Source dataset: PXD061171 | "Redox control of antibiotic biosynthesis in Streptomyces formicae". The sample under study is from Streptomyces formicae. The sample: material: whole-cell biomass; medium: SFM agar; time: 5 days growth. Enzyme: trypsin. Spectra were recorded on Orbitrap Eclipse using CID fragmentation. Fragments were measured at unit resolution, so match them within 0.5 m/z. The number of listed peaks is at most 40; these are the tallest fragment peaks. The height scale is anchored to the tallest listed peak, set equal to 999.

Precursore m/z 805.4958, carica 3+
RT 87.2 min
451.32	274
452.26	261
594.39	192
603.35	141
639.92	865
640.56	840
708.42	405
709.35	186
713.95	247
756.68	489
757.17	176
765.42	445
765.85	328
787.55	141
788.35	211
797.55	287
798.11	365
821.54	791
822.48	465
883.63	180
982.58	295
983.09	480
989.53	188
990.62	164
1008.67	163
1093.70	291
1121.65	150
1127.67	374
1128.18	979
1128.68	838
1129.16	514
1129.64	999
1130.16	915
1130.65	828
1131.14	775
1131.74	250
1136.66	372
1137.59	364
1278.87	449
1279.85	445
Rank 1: [+304.2071]-FAANLPAFPANLK[+304.2071]K[+304.2071]
Assignment confidence: 99%
Modifications: a TMTpro tag on the N-terminus, a TMTpro tag on K13 and a TMTpro tag on K14
Molecular formula: C96[13C]21H187N21[15N]6O26
Theoretical neutral mass: 2413.4667 Da
Mass error: -0.5 ppm
Species: Streptomyces formicae
Observed mass: 2413.466 Da
Matched peaks:
451.32	y1
594.39	b3
639.92	y6 2+
708.42	b4
709.35	b4 isotope
713.95	y7 2+
797.55	y9 2+
821.54	b5
822.48	b5 isotope
883.63	y2
982.58	b13 2+ or y13 2+
989.53	b7
1093.70	y4-NH3
1136.66	b8
1278.87	y6
1279.85	y6 isotope